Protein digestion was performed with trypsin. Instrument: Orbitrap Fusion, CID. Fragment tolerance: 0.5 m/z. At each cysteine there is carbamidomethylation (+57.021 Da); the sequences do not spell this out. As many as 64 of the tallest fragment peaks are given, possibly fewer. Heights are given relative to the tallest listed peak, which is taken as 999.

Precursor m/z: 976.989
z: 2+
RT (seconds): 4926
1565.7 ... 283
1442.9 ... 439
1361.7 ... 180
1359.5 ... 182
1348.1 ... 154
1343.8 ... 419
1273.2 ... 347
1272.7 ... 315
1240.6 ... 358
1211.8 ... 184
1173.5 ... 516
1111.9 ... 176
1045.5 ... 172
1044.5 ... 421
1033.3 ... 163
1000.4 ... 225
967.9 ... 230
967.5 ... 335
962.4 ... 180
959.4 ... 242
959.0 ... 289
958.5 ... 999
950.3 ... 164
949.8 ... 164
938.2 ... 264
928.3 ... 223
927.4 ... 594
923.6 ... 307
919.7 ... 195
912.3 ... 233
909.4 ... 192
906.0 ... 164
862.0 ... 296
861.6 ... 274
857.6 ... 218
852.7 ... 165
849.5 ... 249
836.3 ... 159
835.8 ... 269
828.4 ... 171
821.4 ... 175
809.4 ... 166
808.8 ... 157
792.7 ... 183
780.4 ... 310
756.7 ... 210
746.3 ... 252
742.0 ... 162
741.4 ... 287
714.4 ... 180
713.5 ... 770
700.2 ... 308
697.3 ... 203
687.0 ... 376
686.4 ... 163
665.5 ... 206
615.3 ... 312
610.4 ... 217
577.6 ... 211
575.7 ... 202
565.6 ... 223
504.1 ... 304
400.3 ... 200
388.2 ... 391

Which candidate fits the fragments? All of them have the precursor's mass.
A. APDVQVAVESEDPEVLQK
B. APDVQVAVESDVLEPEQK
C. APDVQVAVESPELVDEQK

APDVQVAVESEDPEVLQK, choice A.

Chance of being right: 0.99
Peaks accounted for:
388.2 y_3
713.5 y_6
828.4 y_7
1044.5 y_9
1173.5 y_10
1272.7 y_11
1343.8 y_12
1442.9 y_13
610.4 b_6
780.4 b_8
909.4 b_9
1240.6 b_12
1565.7 b_15
967.9 prec-H2O++
714.4 y_6 13C
1045.5 y_9 13C